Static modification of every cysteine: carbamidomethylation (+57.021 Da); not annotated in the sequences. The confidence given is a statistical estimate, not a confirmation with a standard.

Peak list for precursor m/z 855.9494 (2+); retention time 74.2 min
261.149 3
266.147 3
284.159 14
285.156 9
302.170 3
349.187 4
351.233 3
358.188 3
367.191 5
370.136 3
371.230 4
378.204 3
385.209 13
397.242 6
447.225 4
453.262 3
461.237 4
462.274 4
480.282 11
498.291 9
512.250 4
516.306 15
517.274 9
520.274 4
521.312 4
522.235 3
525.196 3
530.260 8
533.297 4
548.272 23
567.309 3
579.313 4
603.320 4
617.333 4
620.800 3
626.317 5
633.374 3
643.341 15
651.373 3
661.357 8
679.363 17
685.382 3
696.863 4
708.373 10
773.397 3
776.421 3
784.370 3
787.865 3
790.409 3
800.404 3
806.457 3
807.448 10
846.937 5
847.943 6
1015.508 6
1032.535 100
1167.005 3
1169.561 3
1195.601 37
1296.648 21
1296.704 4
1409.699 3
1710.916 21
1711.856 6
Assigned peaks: 284.159 -> b3-H2O, 302.170 -> b3, 378.204 -> internal LTY, 397.242 -> b4-H2O, 447.225 -> internal GEFL, 498.291 -> b5-H2O, 516.306 -> b5, 521.312 -> y4, 651.373 -> a6, 661.357 -> b6-H2O, 679.363 -> b6, 696.863 -> y12-NH3^2, 776.421 -> b7, 790.409 -> y14-H2O^2, 846.937 -> precursor-H2O^2, 1015.508 -> y9-NH3, 1032.535 -> y9, 1195.601 -> y10, 1296.648 -> y11
Top hit: ITSLTYPEVGEFLNK
P(correct): 0.90
PTMs: none
Molecular formula: C79H123N17O25
Calculated monoisotopic mass: 1709.8876 Da
Explained intensity: 51%
Backbone bonds with an ion: 6 of 14
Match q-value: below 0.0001
Source protein: Predicted metalloprotease, contains C-terminal PDZ domain (SAMN05444388_105107, A0A1M5NS18)
Residues whose order the peaks leave open: I1-S3, E8-E11, F12-K15

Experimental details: The sample comes from Flavobacterium johnsoniae. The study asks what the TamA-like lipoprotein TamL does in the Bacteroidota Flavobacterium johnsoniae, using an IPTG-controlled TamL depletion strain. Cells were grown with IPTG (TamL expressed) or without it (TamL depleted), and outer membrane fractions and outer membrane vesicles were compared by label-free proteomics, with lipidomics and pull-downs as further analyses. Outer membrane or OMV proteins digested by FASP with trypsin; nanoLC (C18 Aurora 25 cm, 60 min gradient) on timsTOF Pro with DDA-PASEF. Experimental condition: medium: CYE medium. For digestion, trypsin was used. Run on timsTOF Pro.